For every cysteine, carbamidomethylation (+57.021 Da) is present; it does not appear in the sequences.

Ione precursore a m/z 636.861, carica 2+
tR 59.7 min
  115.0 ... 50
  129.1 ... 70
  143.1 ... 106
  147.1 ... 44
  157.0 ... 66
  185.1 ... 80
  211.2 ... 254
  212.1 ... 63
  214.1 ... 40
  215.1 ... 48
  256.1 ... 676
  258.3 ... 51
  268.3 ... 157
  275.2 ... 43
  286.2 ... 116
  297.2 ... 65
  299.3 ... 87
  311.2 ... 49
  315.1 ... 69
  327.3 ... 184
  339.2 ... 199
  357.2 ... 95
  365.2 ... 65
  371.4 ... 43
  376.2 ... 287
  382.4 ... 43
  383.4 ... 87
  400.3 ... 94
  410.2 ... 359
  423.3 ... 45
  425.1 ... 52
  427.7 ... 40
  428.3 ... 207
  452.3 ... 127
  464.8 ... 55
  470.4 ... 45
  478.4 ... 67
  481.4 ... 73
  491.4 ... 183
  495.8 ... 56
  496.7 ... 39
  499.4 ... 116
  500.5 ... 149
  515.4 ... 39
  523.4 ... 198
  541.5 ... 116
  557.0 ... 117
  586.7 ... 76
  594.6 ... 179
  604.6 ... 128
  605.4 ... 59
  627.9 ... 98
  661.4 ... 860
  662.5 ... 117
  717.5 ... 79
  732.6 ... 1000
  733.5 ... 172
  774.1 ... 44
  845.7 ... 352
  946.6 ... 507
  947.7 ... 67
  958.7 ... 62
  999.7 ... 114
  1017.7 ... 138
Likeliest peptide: AALATLAGIDTGAK
Assignment confidence: 0.99
Other contenders: none close
Formula: C55H97N15O19 | Theoretical neutral mass: 1271.7085 Da | Backbone bonds with an ion: 11 of 13 | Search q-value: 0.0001 | Neutral mass: 1271.707 Da | Residues whose order the peaks leave open: G12-A13
Fragment annotation:
143.1 → b_2
147.1 → y_1
256.1 → b_3
258.3 → y_3-NH3
275.2 → y_3
299.3 → a_4
327.3 → b_4
376.2 → y_4
400.3 → a_5
410.2 → b_5-H2O
423.3 → y_9^2
428.3 → b_5
491.4 → y_5
523.4 → b_6-H2O
541.5 → b_6
557.0 → y_12-H2O^2
594.6 → b_7-H2O
604.6 → y_6
605.4 → y_6 isotope
627.9 → precursor-H2O^2
661.4 → y_7
662.5 → y_7 isotope
732.6 → y_8
733.5 → y_8 isotope
845.7 → y_9
946.6 → y_10
947.7 → y_10 isotope
999.7 → y_11-H2O
1017.7 → y_11

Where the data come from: Material from Methylorubrum extorquens PA1 was analysed. Experimental condition: strain: PA1; material: bacterial cells. Enzyme used for proteolysis: trypsin. How were the spectra acquired? On Orbitrap Fusion, using HCD. Low-resolution MS/MS; allow 0.5 m/z on fragment masses.